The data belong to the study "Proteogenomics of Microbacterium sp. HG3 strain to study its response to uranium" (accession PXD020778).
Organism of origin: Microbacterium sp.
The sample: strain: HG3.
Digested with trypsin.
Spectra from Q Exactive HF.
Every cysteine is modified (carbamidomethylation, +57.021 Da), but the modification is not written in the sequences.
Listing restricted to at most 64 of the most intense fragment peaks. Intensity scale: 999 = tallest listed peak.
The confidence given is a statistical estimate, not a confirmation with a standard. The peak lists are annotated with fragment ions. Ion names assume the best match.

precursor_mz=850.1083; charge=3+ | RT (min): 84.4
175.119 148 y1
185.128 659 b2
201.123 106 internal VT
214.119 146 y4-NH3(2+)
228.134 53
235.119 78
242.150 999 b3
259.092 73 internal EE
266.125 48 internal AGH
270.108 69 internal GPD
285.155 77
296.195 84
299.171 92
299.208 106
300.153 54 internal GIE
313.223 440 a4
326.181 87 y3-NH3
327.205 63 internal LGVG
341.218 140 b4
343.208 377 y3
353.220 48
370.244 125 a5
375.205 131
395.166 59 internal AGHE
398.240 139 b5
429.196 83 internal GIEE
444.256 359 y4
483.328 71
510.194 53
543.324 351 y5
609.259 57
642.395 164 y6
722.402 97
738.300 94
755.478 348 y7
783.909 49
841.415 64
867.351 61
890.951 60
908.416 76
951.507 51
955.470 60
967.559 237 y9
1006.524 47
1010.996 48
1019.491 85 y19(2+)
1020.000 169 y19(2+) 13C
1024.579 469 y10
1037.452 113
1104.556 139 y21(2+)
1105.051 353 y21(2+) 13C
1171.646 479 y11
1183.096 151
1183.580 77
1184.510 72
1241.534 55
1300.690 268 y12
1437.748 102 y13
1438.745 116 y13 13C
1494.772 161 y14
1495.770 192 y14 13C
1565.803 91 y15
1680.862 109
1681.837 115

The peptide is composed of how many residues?
It has 25 residues.

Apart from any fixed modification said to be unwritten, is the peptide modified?
The answer is no.

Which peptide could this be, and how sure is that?
ALGVGIEEVDAGHEFGPDLVVTPAR - very strong

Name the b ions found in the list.
b2, b3, b4 and b5.

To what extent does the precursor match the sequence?
The calculated m/z is 850.1062, so the error is +2.4 ppm.

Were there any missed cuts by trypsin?
Missed cleavages: none.

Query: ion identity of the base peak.
m/z 242.150 is assigned as b3, that is, the first 3 residues (ALG), charge 1+.